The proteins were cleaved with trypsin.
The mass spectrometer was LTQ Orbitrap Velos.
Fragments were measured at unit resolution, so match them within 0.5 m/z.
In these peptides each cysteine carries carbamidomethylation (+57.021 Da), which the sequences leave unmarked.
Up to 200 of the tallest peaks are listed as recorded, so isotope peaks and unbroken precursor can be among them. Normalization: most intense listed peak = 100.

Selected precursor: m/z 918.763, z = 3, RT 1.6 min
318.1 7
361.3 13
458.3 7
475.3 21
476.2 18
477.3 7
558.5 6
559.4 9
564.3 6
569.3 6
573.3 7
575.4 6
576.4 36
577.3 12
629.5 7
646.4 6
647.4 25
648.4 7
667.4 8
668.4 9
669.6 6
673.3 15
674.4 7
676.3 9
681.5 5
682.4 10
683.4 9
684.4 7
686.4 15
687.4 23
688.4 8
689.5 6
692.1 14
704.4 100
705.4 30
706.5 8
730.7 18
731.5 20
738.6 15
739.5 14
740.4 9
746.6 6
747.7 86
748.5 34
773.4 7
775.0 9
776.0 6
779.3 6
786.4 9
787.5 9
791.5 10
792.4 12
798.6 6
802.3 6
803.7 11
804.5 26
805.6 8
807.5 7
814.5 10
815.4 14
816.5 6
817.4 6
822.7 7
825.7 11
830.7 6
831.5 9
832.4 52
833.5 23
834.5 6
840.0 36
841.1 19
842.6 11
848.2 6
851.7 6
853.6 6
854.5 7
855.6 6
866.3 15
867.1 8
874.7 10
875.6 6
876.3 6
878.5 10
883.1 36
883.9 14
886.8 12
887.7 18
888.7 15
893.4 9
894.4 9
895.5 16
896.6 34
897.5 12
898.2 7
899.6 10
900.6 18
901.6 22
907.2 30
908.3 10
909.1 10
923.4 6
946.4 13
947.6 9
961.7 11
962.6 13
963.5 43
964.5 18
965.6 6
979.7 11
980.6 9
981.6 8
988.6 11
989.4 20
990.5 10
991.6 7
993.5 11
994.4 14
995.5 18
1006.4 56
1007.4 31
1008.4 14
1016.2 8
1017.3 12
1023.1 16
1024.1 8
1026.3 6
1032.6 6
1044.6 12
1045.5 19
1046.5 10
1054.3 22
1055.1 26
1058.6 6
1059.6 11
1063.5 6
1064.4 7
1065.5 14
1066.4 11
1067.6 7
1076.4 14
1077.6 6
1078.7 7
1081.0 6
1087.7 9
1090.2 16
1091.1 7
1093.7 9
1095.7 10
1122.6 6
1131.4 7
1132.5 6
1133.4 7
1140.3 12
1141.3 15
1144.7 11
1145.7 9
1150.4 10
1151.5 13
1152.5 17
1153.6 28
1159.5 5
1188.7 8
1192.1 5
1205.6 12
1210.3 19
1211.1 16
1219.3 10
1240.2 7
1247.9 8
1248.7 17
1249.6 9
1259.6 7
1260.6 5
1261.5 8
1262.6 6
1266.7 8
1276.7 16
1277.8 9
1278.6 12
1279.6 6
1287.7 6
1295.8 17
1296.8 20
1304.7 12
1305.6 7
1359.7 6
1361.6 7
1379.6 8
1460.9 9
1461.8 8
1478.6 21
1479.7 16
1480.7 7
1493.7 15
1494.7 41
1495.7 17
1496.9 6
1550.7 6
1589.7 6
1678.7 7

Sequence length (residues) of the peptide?
Its length is 26 residues.

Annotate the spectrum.
318.1	b2
361.3	y3
475.3	y4
564.3	b4
576.4	y5
577.3	y5 isotope
647.4	y6
648.4	y6 isotope
686.4	y7-H2O
687.4	y7-NH3
692.1	b5
704.4	y7
705.4	y7 isotope
779.3	b6
815.4	y8-NH3
816.5	y8-NH3 isotope
832.4	y8
833.5	y8 isotope
840.0	b16++
876.3	b7-NH3
896.6	b17++
946.4	y9-NH3
947.6	y9-NH3 isotope
963.5	y9
964.5	y9 isotope
988.6	y20++
989.4	b8-NH3
990.5	b8-NH3 isotope
1006.4	b8
1007.4	b8 isotope
1058.6	y10-H2O
1059.6	y10-NH3
1063.5	b9
1090.2	b21++
1133.4	b10-NH3
1150.4	b10
1153.6	y23++
1205.6	y11
1219.3	y24++
1259.6	y12-NH3
1260.6	y12-NH3 isotope
1261.5	b12-NH3
1262.6	b12-NH3 isotope
1276.7	y12
1277.8	y12 isotope
1278.6	b12
1279.6	b12 isotope
1304.7	b25++
1379.6	b13
1478.6	b14
1479.7	b14 isotope
1678.7	b16

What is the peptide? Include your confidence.
WMMDQSNIGSGATVAELMQGATNTLK (high)

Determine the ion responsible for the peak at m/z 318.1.
Ion b2 is the peak at m/z 318.1: the first 2 residues (WM), charge 1+.

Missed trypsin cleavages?
Count: 0.

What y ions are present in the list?
y3, y4, y5, y6, y7, y8, y9, y11, y12, y20, y23 and y24.

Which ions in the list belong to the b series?
b2, b4, b5, b6, b8, b9, b10, b12, b13, b14, b16, b17, b21 and b25.